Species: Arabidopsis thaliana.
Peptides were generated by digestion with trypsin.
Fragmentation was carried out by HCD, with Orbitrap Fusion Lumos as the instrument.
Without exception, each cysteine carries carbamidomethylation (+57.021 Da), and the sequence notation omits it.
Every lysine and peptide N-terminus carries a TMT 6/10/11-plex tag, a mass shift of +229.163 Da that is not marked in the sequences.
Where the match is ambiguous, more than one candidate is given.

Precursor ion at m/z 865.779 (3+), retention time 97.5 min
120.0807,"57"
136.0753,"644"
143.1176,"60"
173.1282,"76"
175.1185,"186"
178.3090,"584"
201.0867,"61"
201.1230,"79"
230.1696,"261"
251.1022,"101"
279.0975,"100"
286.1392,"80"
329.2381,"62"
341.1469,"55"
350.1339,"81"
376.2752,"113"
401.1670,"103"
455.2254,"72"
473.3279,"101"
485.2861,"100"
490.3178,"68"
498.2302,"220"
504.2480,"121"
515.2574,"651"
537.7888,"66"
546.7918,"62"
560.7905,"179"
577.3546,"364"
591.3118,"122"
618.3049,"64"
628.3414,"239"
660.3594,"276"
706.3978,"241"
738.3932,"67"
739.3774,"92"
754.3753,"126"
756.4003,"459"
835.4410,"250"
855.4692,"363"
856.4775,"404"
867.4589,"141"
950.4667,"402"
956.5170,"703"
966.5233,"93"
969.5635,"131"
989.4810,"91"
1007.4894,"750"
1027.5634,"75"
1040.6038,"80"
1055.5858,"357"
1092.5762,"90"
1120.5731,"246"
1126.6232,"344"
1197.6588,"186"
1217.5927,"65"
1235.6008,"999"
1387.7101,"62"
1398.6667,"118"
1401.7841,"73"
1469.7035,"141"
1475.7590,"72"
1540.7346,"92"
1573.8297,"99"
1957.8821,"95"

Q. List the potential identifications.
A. VMAEPVLAEEDSEVLYSETVR - confident, 99%

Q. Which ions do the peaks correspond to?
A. 136.0753 imm Y; 856.4775 b6+; 660.3594 b4+; 230.1696 whole tag; 175.1185 y1+; 867.4589 y7+; 969.5635 b7+; 754.3753 y6+; 591.3118 y5+; 966.5233 y8+; 1040.6038 b8+; 329.2381 b1+

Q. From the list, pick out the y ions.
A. y1, y5, y6, y7 and y8.

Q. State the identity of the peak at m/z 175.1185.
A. m/z 175.1185 represents y1+, namely the last residue (R), charge 1+.

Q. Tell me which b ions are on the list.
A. b1, b4, b6, b7 and b8.